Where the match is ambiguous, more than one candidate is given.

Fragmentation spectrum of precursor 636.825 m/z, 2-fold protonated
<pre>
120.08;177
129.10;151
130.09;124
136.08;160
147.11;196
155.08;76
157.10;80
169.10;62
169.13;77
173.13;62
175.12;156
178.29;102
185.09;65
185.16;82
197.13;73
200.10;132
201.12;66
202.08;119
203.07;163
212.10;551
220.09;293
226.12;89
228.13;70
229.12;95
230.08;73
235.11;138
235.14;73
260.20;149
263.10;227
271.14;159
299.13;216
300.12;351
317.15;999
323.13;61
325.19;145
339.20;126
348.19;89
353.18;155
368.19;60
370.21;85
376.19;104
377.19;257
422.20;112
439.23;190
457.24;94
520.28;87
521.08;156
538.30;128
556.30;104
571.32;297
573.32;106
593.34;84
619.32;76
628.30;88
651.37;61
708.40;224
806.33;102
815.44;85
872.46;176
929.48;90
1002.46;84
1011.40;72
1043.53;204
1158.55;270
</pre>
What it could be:
#1 QAAVSVLGTEPNS, 99%
Formula: C53H89N15O21; Theoretical neutral mass: 1271.6357 Da; Share of listed intensity explained: 37%; Backbone bonds with an ion: 7 of 12; Source protein: Protoporphyrinogen oxidase (PPOX, P50336); Location: 465-477; Species: Homo sapiens; Measured neutral mass: 1271.635 Da
Fragment ions:
m/z 317.15: y3
m/z 300.12: y3-NH3
m/z 220.09: y2
m/z 708.40: b8-H2O
m/z 299.13: y3-H2O
m/z 439.23: b5-H2O
m/z 203.07: y2-NH3
m/z 271.14: b3
m/z 353.18: b4-NH3
m/z 200.10: b2
m/z 538.30: b6-H2O
m/z 202.08: y2-H2O
m/z 556.30: b6
m/z 457.24: b5
m/z 628.30: precursor-NH3^2
m/z 370.21: b4
m/z 651.37: b7-H2O

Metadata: Sampled organism(s): Homo sapiens. Sample details: strain: OSU-CLL; material: cells; treatment: alkyne-tagged analog 19; time: 2 h; extract: click-chemistry biotin azide streptavidin pull-down, tryptic digest. Protease for the digest: trypsin. Instrument: Orbitrap Fusion Lumos (fragmentation by HCD).